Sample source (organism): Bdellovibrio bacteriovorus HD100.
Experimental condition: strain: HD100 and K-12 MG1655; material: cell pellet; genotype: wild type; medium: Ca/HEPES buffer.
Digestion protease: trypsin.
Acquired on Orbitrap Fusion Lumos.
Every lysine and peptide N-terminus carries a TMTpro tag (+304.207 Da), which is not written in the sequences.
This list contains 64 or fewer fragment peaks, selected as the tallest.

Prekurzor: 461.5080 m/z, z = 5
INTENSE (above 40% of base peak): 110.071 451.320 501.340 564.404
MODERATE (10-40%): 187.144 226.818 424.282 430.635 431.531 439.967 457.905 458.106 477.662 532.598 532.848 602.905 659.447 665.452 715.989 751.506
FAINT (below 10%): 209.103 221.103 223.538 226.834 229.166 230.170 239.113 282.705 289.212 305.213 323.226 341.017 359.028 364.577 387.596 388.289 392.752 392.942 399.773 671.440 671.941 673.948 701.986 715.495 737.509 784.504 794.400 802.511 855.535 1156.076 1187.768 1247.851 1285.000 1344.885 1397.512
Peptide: RKPTIIIAHTLK
Certainty: 99%
Matched intensity: 75%; Backbone bonds with an ion: 8 of 11; Neutral mass: 2302.504 Da
Annotation: 110.071 -> immonium H, 209.103 -> int. AH, 221.103 -> int. HT-H2O, 239.113 -> int. HT, 282.705 -> y2²⁺, 305.213 -> cleaved tag, 364.577 -> b4³⁺, 392.752 -> y4-H2O²⁺, 439.967 -> b6³⁺, 451.320 -> y1, 457.905 -> parent-H2O⁵⁺, 458.106 -> parent-NH3⁵⁺, 477.662 -> b7³⁺, 501.340 -> b8³⁺, 564.404 -> y2, 602.905 -> b5²⁺, 659.447 -> b6²⁺, 665.452 -> y3, 715.989 -> b7²⁺, 751.506 -> b8²⁺, 784.504 -> y4-H2O, 802.511 -> y4, 855.535 -> y5-H2O, 1187.768 -> b5-NH3